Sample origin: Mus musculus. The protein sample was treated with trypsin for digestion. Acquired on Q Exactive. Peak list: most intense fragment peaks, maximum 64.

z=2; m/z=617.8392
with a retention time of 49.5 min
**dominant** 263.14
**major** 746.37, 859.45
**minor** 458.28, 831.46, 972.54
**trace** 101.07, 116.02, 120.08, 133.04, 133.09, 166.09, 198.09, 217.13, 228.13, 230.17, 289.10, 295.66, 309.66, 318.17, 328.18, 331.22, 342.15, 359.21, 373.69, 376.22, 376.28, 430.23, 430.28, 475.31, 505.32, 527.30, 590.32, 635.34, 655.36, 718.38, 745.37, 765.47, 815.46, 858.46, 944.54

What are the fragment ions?
166.09  y1
263.14  y2
376.22  y3
359.21  b1
458.28  b2
746.37  b4
859.45  b5
972.54  b6
331.22  a1
430.28  a2
590.32  a3
718.38  a4
831.46  a5
944.54  a6
289.10  C[+57.0215]Q internal
101.07  Q immonium
120.08  F immonium
133.04  C(cam) immonium
230.17  whole tag

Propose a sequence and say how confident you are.
[+229.1629]-EVC[+57.0215]QLLPF (99%)

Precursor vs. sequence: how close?
The deviation from the calculated m/z of 617.8388 is +0.7 ppm.